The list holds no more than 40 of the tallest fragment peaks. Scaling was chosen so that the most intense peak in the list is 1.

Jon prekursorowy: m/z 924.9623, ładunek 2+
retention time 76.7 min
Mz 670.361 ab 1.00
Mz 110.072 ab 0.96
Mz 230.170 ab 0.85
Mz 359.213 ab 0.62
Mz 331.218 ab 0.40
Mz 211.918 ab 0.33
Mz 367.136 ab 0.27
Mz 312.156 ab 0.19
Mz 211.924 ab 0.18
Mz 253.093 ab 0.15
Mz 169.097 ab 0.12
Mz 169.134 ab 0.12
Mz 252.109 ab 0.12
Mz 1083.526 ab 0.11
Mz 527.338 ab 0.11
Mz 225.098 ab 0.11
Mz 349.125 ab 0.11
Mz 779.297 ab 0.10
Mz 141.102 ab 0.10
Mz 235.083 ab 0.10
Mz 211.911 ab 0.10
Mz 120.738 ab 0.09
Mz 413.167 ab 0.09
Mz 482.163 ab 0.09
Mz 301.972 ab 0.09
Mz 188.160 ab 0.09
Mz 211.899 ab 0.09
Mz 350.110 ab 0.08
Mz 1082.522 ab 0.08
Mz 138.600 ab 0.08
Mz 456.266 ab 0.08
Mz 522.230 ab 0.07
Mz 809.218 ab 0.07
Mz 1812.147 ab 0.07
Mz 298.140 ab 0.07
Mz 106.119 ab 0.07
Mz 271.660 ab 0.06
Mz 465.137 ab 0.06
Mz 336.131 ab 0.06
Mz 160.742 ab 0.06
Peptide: (+229.16)-EPVDPAEDHNDILGV
Certainty: high, 90%
Runners-up: nothing close
PTMs: a TMT 6/10/11-plex tag on the N-terminus; Theoretical neutral mass: 1847.9104 Da; Mass error: -0.2 ppm; Intensity explained: 71%; Bond coverage: 4 of 14; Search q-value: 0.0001; Source protein: Transcription factor (stwl, Q24156); Protein's organism: Drosophila melanogaster; Residues the ladder does not order: V3-D4, P5-D8, H9-V15
Peaks accounted for: 110.072 (immonium H) | 141.102 (internal PA-CO) | 169.097 (internal PA) | 225.098 (internal DH-CO) | 230.170 (whole tag) | 252.109 (internal HN) | 253.093 (internal DH) | 298.140 (internal PAE) | 312.156 (internal PVD) | 331.218 (a1) | 359.213 (b1) | 367.136 (internal DHN) | 413.167 (internal DPAE) | 456.266 (b2) | 482.163 (internal DHND) | 527.338 (a3) | 670.361 (b4) | 1082.522 (b8)

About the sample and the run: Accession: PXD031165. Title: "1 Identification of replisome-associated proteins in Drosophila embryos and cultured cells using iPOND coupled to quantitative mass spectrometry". This one is from Drosophila melanogaster. The sample: material: whole embryos; time: 3-5 h after egg laying (post-MZT); extract: iPOND streptavidin pull-down of EdU-labelled nascent chromatin; multiplexed conditions: EdU pulse and thymidine chase replicates. Peptides were generated by digestion with trypsin. Dissociation method: HCD.